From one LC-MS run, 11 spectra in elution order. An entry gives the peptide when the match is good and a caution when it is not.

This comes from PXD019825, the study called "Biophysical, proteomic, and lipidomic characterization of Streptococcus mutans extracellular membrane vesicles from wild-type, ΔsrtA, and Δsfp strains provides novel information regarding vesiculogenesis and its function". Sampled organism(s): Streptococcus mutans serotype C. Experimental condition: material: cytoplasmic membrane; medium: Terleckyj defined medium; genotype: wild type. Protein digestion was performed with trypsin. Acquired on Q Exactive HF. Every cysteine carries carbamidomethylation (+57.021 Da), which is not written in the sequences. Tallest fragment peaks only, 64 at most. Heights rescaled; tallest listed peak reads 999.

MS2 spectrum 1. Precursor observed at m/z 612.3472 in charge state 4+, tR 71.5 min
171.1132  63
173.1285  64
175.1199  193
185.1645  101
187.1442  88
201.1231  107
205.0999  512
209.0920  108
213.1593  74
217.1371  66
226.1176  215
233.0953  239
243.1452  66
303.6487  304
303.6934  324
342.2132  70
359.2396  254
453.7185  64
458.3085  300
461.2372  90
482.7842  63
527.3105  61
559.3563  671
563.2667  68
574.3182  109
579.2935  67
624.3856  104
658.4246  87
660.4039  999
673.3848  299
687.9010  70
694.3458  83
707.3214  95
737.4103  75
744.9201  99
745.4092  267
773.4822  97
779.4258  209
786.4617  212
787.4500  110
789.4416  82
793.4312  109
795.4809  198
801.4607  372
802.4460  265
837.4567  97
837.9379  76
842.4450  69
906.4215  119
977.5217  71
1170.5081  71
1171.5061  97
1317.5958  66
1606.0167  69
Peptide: IGTIGHVDHGKTTLTAAITTVLAR [probable]
Assignments: {"171.1132": "b2", "175.1199": "y1", "342.2132": "y3-NH3", "359.2396": "y3", "458.3085": "y4", "559.3563": "y5", "660.4039": "y6", "773.4822": "y7", "793.4312": "b8", "837.4567": "b17^2+"}

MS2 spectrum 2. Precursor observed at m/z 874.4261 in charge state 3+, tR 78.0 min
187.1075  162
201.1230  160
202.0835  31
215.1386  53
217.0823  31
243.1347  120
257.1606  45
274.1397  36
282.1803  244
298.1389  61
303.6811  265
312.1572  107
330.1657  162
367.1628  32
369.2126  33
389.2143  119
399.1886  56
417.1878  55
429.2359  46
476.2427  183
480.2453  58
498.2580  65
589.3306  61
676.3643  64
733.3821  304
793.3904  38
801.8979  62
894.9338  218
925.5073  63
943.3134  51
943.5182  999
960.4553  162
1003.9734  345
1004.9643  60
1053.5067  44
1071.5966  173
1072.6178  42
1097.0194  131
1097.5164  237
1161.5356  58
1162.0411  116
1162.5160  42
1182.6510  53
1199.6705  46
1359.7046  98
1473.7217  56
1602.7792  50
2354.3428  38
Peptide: none found

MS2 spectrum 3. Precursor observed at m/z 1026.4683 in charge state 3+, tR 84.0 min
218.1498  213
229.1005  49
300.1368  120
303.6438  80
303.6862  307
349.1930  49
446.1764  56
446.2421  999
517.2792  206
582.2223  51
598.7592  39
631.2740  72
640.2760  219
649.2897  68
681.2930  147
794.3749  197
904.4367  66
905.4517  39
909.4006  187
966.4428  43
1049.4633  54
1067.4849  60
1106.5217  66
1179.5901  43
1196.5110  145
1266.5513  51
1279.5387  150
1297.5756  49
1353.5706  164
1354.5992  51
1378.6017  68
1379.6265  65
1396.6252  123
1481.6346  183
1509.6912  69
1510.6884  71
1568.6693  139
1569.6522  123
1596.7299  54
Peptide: NTNHDVLDGTETVISGASCTTNCLAPMAK [confident]
Assignments: {"218.1498": "y2", "229.1005": "PM internal", "300.1368": "APM internal", "349.1930": "y3", "446.2421": "y4", "517.2792": "y5", "582.2223": "b5", "598.7592": "b11^2+", "640.2760": "b12-H2O^2+", "649.2897": "b12^2+", "681.2930": "b6", "794.3749": "b7", "904.4367": "y8", "909.4006": "b8", "966.4428": "b9", "1049.4633": "b10-H2O", "1067.4849": "b10", "1106.5217": "y10", "1196.5110": "b11", "1266.5513": "y11", "1279.5387": "b12-H2O", "1297.5756": "b12", "1353.5706": "y12", "1378.6017": "b13-H2O", "1379.6265": "b13-NH3", "1396.6252": "b13", "1481.6346": "y14", "1509.6912": "b14", "1510.6884": "b14 isotope", "1568.6693": "y15", "1596.7299": "b15"}

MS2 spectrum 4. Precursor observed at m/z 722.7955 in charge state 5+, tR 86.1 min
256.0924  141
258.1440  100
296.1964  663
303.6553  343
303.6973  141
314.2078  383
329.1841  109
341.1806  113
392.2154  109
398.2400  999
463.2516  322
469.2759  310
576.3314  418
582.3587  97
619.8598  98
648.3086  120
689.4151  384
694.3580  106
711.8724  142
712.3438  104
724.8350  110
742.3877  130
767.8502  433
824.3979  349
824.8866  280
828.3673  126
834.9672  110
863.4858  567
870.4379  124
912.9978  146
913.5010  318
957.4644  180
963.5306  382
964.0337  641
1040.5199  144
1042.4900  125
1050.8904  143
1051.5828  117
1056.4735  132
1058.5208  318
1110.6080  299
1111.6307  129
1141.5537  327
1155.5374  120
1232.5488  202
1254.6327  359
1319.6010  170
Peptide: VTIFN[Deamidated]GLGQVNPDKTVTVGSETIKGHNIILATGSK [likely]; else VTIFNGLGQVN[Deamidated]PDKTVTVGSETIKGHNIILATGSK [unlikely]
Assignments, assuming the first: {"258.1440": "TVG internal", "296.1964": "b3-H2O", "314.2078": "b3", "341.1806": "PDK internal", "392.2154": "y4", "398.2400": "LGQV internal", "463.2516": "y5", "576.3314": "y6", "619.8598": "y12^2+", "689.4151": "y7", "834.9672": "y16^2+", "863.4858": "y17^2+", "912.9978": "y18^2+", "913.5010": "y18^2+ isotope", "963.5306": "y19^2+", "964.0337": "y19^2+ isotope", "1110.6080": "y11"}

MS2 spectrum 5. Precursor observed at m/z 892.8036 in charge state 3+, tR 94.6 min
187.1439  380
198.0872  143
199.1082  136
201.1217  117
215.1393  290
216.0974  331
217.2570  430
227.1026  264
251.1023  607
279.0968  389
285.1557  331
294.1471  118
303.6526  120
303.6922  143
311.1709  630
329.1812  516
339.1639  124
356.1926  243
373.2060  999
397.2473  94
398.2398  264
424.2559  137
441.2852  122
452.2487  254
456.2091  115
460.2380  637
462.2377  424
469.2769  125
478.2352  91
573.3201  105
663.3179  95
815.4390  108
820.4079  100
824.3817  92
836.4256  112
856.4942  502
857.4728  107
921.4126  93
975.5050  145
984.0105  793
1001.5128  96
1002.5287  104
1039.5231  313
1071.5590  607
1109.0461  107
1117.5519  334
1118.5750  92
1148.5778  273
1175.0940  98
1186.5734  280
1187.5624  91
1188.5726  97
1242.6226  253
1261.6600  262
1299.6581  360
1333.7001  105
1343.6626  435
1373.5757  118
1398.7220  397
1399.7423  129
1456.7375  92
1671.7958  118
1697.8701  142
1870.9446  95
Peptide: QSLINNGGGHLN[Deamidated]HALFWELLSPEK as its M+1 isotope [possible]; else QSLINN[Deamidated]GGGHLNHALFWELLSPEK as its M+1 isotope [unlikely]; else QSLINNGGGHLNHALFWELLSPEK as its M+2 isotope [unlikely]; else QSLIN[Deamidated]NGGGHLNHALFWELLSPEK as its M+1 isotope [unlikely]
The 1 Da shift has two readings: isotope or deamidation.
Assignments, assuming the first: {"198.0872": "b2-H2O", "216.0974": "b2", "311.1709": "b3-H2O", "329.1812": "b3", "373.2060": "y3", "424.2559": "b4-H2O", "460.2380": "y4", "573.3201": "y5", "663.3179": "b13-H2O^2+", "815.4390": "y7", "824.3817": "b9-NH3", "1001.5128": "y8", "1109.0461": "y20-NH3^2+", "1117.5519": "y20^2+", "1148.5778": "y9", "1188.5726": "b12-H2O", "1261.6600": "y10", "1343.6626": "b13", "1697.8701": "y14"}

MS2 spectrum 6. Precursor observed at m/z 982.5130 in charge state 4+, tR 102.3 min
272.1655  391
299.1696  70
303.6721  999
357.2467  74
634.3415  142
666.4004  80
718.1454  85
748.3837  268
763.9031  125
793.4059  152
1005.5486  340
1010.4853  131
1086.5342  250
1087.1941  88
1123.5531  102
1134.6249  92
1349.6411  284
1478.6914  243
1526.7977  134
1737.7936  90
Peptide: LSALQGVPVTYVFTHDSIAVGEDGPTHEPIEHLAGLR as its M+1 isotope [possible]
Assignments: {"272.1655": "b3", "299.1696": "LQG internal", "666.4004": "y6", "763.9031": "y14^2+", "1086.5342": "y30^3+", "1134.6249": "y10", "1349.6411": "y25^2+", "1526.7977": "y14"}

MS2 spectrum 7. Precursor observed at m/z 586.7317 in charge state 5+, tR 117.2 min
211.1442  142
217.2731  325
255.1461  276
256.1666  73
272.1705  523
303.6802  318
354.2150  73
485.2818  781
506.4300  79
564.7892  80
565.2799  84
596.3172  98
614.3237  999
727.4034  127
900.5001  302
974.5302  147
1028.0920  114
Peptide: AALPLIKEELVNGIAHITGGGFIENVPR as its M+1 isotope [possible]; else AALPLIKEELVN[Deamidated]GIAHITGGGFIENVPR [unlikely]
The 1 Da shift has two readings: isotope or deamidation.
Assignments, assuming the first: {"211.1442": "LP internal", "255.1461": "y2-NH3", "256.1666": "b3", "272.1705": "y2", "354.2150": "y3-NH3", "485.2818": "y4", "564.7892": "y11-H2O^2+", "565.2799": "y11-NH3^2+", "596.3172": "y5-H2O", "614.3237": "y5", "727.4034": "y6", "1028.0920": "b21^2+"}

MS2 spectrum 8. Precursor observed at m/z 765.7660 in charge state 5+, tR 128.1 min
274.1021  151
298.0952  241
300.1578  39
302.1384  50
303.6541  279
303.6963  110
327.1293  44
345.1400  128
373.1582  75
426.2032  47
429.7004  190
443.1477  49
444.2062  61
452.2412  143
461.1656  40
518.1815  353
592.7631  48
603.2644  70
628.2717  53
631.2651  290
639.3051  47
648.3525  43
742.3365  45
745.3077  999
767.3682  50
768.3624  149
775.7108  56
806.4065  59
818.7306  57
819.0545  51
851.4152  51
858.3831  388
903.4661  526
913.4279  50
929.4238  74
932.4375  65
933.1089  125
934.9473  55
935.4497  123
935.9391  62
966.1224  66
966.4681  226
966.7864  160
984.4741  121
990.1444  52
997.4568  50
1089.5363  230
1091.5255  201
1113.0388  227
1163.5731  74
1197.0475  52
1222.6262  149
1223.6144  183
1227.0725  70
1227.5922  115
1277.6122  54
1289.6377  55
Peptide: unidentified

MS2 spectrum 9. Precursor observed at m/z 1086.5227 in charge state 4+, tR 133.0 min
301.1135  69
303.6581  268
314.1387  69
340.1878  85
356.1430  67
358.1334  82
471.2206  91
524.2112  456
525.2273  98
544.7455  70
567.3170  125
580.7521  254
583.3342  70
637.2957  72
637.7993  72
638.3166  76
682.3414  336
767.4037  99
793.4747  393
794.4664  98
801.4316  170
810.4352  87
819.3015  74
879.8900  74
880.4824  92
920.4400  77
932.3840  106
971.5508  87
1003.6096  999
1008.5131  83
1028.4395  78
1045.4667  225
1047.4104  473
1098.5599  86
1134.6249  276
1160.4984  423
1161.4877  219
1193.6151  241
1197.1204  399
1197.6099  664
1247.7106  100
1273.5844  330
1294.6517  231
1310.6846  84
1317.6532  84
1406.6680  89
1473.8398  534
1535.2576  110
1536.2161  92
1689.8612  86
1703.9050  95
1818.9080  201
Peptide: GHHEQDDLDLIGAGDQGLMFGFAVDETPELMPLPISLAHR as its M+1 isotope [likely]; else GHHEQDDLDLIGAGDQ[Deamidated]GLMFGFAVDETPELMPLPISLAHR [unlikely]
The 1 Da shift has two readings: isotope or deamidation.
Assignments, assuming the first: {"301.1135": "GDQ internal", "314.1387": "b3-H2O", "340.1878": "PEL internal", "358.1334": "GDQG internal", "524.2112": "b9^2+", "525.2273": "b15^3+", "580.7521": "b10^2+", "583.3342": "y5", "637.2957": "b11^2+", "637.7993": "b11^2+ isotope", "793.4747": "y7", "819.3015": "b7", "879.8900": "b17^2+", "932.3840": "b8", "1003.6096": "y9", "1047.4104": "b9", "1134.6249": "y10", "1160.4984": "b10", "1247.7106": "y11", "1273.5844": "b11", "1294.6517": "y36^3+", "1473.8398": "y13", "1535.2576": "y29^2+", "1703.9050": "y15", "1818.9080": "y16"}

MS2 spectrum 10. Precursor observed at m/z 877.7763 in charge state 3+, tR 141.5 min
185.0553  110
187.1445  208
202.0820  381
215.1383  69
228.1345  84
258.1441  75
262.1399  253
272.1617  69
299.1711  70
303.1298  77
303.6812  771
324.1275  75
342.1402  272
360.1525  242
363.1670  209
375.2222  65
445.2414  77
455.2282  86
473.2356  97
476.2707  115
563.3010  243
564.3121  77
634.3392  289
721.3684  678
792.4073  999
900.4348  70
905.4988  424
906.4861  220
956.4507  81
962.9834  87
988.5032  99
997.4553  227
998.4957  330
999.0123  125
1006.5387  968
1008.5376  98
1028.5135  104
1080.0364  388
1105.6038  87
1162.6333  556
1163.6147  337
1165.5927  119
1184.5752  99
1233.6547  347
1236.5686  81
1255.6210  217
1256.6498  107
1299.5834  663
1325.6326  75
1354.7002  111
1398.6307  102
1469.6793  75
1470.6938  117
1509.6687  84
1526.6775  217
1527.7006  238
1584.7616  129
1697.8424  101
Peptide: SNTGIYAQVIDDVAGVTLASASTLDK and a sodium ion in place of a proton (+21.982 Da), position not fixed by the fragments [probable]
Assignments: {"185.0553": "b2-NH3", "187.1445": "TL-CO internal", "202.0820": "b2", "215.1383": "TL internal", "228.1345": "QV internal", "258.1441": "GVT internal", "262.1399": "y2", "272.1617": "TGI internal", "299.1711": "AQV internal", "303.1298": "b3", "342.1402": "b4-H2O", "360.1525": "b4", "363.1670": "YAQ internal", "375.2222": "y3", "445.2414": "a5", "455.2282": "b5-H2O", "473.2356": "b5", "476.2707": "y4", "563.3010": "y5", "634.3392": "y6", "721.3684": "y7", "792.4073": "y8", "905.4988": "y9", "962.9834": "y19^2+", "998.4957": "y20^2+", "1006.5387": "y10", "1080.0364": "y21^2+", "1105.6038": "y11", "1162.6333": "y12", "1184.5752": "b11", "1233.6547": "y13", "1299.5834": "b12", "1398.6307": "b13", "1469.6793": "b14", "1470.6938": "b14 isotope", "1509.6687": "b15-NH3", "1584.7616": "y16", "1697.8424": "y17"}

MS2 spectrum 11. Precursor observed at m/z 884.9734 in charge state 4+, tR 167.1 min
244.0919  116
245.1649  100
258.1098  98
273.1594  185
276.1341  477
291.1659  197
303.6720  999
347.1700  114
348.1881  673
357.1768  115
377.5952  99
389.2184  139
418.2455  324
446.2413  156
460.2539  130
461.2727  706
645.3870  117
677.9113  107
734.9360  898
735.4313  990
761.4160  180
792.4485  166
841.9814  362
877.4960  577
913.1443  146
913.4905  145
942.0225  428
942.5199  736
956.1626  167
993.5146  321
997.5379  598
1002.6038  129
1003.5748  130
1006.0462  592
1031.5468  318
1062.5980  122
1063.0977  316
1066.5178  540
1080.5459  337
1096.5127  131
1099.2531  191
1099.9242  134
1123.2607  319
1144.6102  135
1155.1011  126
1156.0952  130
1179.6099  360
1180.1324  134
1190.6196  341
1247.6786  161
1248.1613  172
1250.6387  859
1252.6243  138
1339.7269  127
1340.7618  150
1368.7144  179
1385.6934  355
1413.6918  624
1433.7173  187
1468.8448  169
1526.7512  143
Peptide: AVAGFLLENEIAYIQEAVDNPVRPFIAILGGSK with a sodium ion in place of a proton (+21.982 Da) (unlocalised) [probable]
Assignments: {"244.0919": "EN internal", "258.1098": "QE internal", "273.1594": "y3-H2O", "276.1341": "AGF internal", "291.1659": "y3", "348.1881": "y4", "357.1768": "LEN internal", "389.2184": "AGFL internal", "418.2455": "a5", "446.2413": "b5", "461.2727": "y5", "645.3870": "y7", "677.9113": "y13^2+", "734.9360": "y14^2+", "735.4313": "y14^2+ isotope", "792.4485": "y15^2+", "841.9814": "y16^2+", "877.4960": "y17^2+", "942.0225": "y18^2+", "942.5199": "y18^2+ isotope", "993.5146": "y27^3+", "997.5379": "y19-NH3^2+", "1002.6038": "y10", "1006.0462": "y19^2+", "1062.5980": "y20^2+", "1066.5178": "b10", "1099.2531": "y30^3+", "1179.6099": "b11", "1250.6387": "b12", "1368.7144": "y25^2+", "1413.6918": "b13", "1468.8448": "y14"}